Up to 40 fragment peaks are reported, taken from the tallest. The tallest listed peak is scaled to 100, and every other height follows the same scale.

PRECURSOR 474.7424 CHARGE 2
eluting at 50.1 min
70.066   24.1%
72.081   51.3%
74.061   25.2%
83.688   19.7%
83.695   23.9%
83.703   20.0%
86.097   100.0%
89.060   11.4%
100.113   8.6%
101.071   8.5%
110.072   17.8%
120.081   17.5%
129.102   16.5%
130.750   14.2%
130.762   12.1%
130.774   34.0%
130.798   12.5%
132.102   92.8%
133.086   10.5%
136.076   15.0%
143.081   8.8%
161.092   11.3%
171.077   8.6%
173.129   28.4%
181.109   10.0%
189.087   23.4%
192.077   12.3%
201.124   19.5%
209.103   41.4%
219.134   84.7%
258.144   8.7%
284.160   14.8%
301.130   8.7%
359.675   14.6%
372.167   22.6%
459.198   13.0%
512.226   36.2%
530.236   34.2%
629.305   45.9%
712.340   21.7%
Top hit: AHYSAVTSL, high, 99%
PTMs: none; Formula: C42H65N11O14; Monoisotopic mass: 947.4712 Da; Error: -1.1 ppm; Bonds covered: 7 of 8; Source protein: Transducin beta-like protein 3 (TBL3, Q12788); Position in protein: 193-201
Peak assignments:
70.066   24.1% = ?
72.081   51.3% = immonium V
74.061   25.2% = immonium T
83.688   19.7% = ?
83.695   23.9% = ?
83.703   20.0% = ?
86.097   100.0% = immonium L/I
89.060   11.4% = ?
100.113   8.6% = ?
101.071   8.5% = ?
110.072   17.8% = immonium H
120.081   17.5% = ?
129.102   16.5% = ?
130.750   14.2% = ?
130.762   12.1% = ?
130.774   34.0% = ?
130.798   12.5% = ?
132.102   92.8% = y1
133.086   10.5% = ?
136.076   15.0% = immonium Y
143.081   8.8% = ?
161.092   11.3% = internal-TS-CO
171.077   8.6% = internal-TS-H2O
173.129   28.4% = ?
181.109   10.0% = a2
189.087   23.4% = internal-TS
192.077   12.3% = ?
201.124   19.5% = y2-H2O
209.103   41.4% = b2
219.134   84.7% = y2
258.144   8.7% = internal-SAV
284.160   14.8% = ?
301.130   8.7% = internal-HY
359.675   14.6% = ?
372.167   22.6% = b3
459.198   13.0% = b4
512.226   36.2% = b5-H2O
530.236   34.2% = b5
629.305   45.9% = b6
712.340   21.7% = b7-H2O

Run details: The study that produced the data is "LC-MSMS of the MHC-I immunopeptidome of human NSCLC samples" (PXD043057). Sample species: Homo sapiens. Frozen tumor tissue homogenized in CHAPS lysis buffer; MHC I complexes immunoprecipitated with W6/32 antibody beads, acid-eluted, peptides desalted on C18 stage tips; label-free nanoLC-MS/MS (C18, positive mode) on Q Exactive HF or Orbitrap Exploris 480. The sample: material: lung tumor tissue; clinical group: non-small cell lung carcinoma; extract: MHC class I immunoprecipitation (W6/32), eluted peptides. The peptides went into the measurement without being digested by a protease.